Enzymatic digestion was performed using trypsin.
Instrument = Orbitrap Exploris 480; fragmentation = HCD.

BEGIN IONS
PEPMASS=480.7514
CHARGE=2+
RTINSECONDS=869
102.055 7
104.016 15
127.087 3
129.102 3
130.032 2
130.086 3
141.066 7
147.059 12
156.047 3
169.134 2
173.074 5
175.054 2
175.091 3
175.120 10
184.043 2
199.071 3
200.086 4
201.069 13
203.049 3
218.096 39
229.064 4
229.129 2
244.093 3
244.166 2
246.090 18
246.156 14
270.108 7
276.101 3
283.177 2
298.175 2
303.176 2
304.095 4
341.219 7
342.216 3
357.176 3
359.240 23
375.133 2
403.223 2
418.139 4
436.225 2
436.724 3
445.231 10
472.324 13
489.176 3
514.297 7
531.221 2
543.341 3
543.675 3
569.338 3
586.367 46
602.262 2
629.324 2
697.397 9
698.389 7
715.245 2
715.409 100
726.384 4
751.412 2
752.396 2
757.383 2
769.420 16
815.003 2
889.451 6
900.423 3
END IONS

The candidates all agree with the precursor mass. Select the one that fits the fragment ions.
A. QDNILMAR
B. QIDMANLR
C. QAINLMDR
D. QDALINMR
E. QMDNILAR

Best fit: E
How many b and y ions match? 3 for A, 2 for B, 1 for C, 2 for D and 8 for E.

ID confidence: secure
Assignments:
175.12 y1 +R
246.16 y2 +A
359.24 y3 +L
472.32 y4 +I
586.37 y5 +N
375.13 b3 +QMD
489.18 b4 +N
602.26 b5 +I
229.13 y2-NH3
342.22 y3-NH3
569.34 y5-NH3
341.22 int NIL